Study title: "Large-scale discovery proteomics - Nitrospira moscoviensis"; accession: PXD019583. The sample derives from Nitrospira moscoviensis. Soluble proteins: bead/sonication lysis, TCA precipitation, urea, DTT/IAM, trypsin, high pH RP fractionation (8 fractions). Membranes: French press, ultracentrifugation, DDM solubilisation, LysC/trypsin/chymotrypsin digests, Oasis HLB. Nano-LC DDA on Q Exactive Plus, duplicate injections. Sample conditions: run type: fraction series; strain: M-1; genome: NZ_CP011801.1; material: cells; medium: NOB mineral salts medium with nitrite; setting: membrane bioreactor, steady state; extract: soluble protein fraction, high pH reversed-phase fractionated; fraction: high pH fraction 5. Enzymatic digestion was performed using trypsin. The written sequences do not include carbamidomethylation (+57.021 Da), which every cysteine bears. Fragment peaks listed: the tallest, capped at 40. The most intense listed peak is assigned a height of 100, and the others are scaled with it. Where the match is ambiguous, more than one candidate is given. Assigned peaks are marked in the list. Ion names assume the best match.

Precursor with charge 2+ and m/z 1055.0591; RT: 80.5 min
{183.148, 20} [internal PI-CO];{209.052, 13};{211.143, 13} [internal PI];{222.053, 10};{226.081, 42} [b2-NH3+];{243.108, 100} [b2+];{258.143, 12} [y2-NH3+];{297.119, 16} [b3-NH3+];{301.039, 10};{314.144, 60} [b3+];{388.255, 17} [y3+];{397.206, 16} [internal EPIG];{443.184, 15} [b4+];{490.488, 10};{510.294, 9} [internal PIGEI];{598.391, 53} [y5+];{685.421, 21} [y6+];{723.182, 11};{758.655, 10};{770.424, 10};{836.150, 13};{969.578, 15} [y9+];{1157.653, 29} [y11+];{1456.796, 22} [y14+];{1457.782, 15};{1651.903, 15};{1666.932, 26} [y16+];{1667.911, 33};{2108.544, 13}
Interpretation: NQAEPIGEITSGNLSPLLQK, probability 90%
Modifications: none | Elemental formula: C91H153N25O32 | Calculated mass: 2108.1113 Da | Matched intensity: 75% | Bond coverage: 9 of 19 | From protein: Aminomethyltransferase (gcvT, A0A0K2G6S5) | Order not shown by the fragments: N1-Q2, P5-I6, G7-I9, T10-S11, G12-L14, P16-L17, L18-K20